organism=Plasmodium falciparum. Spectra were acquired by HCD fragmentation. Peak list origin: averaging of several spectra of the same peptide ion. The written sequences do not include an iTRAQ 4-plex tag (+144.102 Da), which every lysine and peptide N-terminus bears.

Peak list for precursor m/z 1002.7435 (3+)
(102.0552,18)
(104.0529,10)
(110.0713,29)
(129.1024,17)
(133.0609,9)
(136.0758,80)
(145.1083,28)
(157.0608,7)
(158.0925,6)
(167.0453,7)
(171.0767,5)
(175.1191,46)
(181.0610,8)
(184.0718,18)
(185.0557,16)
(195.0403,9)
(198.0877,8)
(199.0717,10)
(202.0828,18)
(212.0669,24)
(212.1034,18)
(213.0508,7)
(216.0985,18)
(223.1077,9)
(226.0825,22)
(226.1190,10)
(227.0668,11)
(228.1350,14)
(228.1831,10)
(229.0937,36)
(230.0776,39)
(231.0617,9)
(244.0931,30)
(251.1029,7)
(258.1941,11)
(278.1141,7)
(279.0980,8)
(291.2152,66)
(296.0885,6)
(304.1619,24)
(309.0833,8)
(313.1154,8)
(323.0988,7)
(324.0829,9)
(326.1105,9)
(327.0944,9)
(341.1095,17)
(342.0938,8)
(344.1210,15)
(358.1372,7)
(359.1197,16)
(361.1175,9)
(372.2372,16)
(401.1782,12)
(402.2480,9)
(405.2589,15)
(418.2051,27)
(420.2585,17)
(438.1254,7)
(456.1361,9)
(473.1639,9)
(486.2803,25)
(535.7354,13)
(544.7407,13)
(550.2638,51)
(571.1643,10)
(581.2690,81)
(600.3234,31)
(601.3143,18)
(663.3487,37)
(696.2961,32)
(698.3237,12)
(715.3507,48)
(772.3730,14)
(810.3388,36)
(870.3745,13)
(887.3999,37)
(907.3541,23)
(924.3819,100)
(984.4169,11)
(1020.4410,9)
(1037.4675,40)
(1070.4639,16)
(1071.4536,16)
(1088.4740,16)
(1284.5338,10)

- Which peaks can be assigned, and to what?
  y_1 at 175.1191 | y_2 at 304.1619 | y_3 at 418.2051 | y_4 at 581.2690 | y_5 at 696.2961 | y_6 at 810.3388 | y_7 at 924.3819 | y_8 at 1037.4675 | b_1 at 258.1941 | b_2 at 372.2372 | b_3 at 486.2803 | b_4 at 600.3234 | b_5 at 715.3507 | b_6 at 772.3730 | b_7 at 887.3999 | b_9 at 1088.4740 | y_1-NH3 at 158.0925 | y_3-NH3 at 401.1782 | y_7-NH3 at 907.3541 | y_8-NH3 at 1020.4410 | b_5-NH3 at 698.3237 | b_7-NH3 at 870.3745 | b_8-NH3 at 984.4169 | b_9-H2O at 1070.4639 | b_9-NH3 at 1071.4536 | int. NS-H2O at 184.0718 | int. NS at 202.0828 | int. NE-CO at 216.0985 | int. SY-CO at 223.1077 | int. NE-H2O at 226.0825 | int. IN at 228.1350 | int. NN at 229.0937 | int. ND at 230.0776 | int. NE at 244.0931 | int. SY at 251.1029 | int. YN at 278.1141 | int. YD at 279.0980 | int. DNE-H2O at 341.1095 | int. NND at 344.1210 | int. NEN at 358.1372 | int. DNE at 359.1197 | int. NDM at 361.1175 | int. DNEN at 473.1639 | imm. E at 102.0552 | imm. M at 104.0529 | imm. Y at 136.0758 | cleaved tag at 145.1083

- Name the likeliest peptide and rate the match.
  1. LNNNDGDNSYDNENDMINNDYNER, probability 0.99

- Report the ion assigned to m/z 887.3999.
  At m/z 887.3999: b_7, corresponding to the first 7 residues (LNNNDGD), charge 1+.

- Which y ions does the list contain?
  y1, y2, y3, y4, y5, y6, y7 and y8.